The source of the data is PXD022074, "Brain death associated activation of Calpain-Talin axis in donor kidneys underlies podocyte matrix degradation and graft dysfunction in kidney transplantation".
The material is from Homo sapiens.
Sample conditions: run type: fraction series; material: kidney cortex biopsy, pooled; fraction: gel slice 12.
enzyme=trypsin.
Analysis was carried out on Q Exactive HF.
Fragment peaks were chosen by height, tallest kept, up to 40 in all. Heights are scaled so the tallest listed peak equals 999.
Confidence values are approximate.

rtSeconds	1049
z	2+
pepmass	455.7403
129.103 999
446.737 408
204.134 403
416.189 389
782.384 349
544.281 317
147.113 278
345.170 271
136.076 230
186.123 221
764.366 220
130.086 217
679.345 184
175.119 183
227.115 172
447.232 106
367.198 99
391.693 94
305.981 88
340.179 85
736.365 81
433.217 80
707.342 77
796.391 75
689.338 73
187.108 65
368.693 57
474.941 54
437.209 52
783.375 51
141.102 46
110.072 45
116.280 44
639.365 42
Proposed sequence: SRGDKYGK [fairly confident]
Mods: none; Elemental formula: C38H63N13O13; Calculated monoisotopic mass: 909.4668 Da; Explained intensity: 74%; Cleavages seen: 4 of 7; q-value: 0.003; Protein match: Probable cysteine--tRNA ligase, mitochondrial (CARS2, Q9HA77); Location: 199-206; Organism: Homo sapiens; Measured neutral mass: 909.466 Da; Order not shown by the fragments: S1-D4
Matched peaks:
y1-H2O: 129.10
y1-NH3: 130.09
imm. Y: 136.08
y1: 147.11
y2-H2O: 186.12
y2-NH3: 187.11
y2: 204.13
b2-NH3: 227.12
b6-H2O^2+: 345.17
y3: 367.20
b4: 416.19
precursor-H2O^2+: 446.74
precursor-NH3^2+: 447.23
b5: 544.28
b6-H2O: 689.34
b6: 707.34
b7: 764.37